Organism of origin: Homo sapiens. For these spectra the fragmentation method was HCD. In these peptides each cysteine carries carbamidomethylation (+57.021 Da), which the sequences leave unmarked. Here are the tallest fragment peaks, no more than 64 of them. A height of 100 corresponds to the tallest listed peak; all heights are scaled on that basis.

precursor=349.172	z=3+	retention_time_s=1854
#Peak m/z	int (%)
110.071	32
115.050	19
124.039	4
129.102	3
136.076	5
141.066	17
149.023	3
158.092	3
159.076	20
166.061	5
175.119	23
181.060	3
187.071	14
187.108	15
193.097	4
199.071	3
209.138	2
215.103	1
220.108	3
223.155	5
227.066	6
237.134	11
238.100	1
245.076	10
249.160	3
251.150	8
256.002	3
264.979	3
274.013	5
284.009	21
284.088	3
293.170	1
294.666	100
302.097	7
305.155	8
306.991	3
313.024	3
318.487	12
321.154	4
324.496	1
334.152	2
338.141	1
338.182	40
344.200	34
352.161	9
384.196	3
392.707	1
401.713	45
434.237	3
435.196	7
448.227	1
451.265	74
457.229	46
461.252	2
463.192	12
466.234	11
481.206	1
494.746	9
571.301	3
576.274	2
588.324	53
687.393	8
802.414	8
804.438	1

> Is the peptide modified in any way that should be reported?
No modifications to list.

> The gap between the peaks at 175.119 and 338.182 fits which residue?
A difference of 163.063 is observed; it matches tyrosine (Y), residue mass 163.063.

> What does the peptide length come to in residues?
Number of residues: 9.

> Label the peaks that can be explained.
110.071 -> imm H; 115.050 -> b2; 136.076 -> imm Y; 158.092 -> y1-NH3; 159.076 -> internal GE-CO; 175.119 -> y1; 187.071 -> internal GE; 187.108 -> internal DV-CO; 209.138 -> internal VH-CO; 215.103 -> internal DV; 223.155 -> internal HL-CO; 227.066 -> internal ED-H2O; 237.134 -> internal VH; 245.076 -> internal ED; 251.150 -> internal HL; 284.088 -> internal GED-H2O; 294.666 -> y4 2+; 302.097 -> internal GED; 321.154 -> y2-NH3; 338.182 -> y2; 344.200 -> y5 2+; 352.161 -> internal DVH; 392.707 -> y6-H2O 2+; 401.713 -> y6 2+; 434.237 -> y3-NH3; 451.265 -> y3; 457.229 -> y7-H2O 2+; 466.234 -> y7 2+; 481.206 -> internal EDVH; 494.746 -> y8 2+; 571.301 -> y4-NH3; 588.324 -> y4; 687.393 -> y5; 802.414 -> y6

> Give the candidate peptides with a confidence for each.
- GGEDVHLYR - confident, 99%

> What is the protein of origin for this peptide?
Chondroitin sulfate N-acetylgalactosaminyltransferase 1 (CSGALNACT1, Q8TDX6), residues 447 to 455 (other genes whose proteins hold it: 1).

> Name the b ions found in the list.
b2.

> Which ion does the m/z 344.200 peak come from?
The signal at m/z 344.200 corresponds to y5 2+, namely the last 5 residues (VHLYR), charge 2+.